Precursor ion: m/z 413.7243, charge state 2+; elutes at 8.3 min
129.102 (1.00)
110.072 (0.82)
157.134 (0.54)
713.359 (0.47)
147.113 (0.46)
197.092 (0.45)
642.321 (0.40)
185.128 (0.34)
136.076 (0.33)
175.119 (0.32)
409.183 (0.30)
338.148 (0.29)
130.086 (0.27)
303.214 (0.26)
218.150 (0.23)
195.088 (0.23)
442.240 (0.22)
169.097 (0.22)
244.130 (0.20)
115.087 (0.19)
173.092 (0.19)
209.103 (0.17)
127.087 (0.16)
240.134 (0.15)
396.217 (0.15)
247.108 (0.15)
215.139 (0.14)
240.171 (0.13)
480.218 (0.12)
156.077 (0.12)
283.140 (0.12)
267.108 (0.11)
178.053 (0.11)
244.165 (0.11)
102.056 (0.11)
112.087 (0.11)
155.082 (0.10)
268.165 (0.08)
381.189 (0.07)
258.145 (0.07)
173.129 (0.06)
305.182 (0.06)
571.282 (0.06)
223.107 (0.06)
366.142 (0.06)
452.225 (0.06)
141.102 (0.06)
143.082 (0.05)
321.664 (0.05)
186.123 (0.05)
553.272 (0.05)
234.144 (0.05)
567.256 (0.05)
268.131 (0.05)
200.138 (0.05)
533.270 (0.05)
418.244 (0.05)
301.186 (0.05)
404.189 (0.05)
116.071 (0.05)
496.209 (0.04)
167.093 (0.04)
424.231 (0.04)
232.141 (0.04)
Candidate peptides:
- LAAEHASK: confident
Chemical formula: C35H59N11O12; Monoisotopic mass: 825.4345 Da; Mass error: -0.5 ppm; Precursor neutral mass: 825.434 Da
Matched peaks:
y1-H2O: 129.102
Imm-H: 110.072
a2: 157.134
y7: 713.359
y1: 147.113
y6: 642.321
b2: 185.128
AAEH internal: 409.183
AEH internal: 338.148
y1-NH3: 130.086
y4: 442.240
Imm-E: 102.056
y3: 305.182
y5: 571.282
y6^2: 321.664
y5-H2O: 553.272
y2: 234.144
y4-H2O: 424.231

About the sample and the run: Digestion protease: trypsin. Note that the instrument was Q Exactive.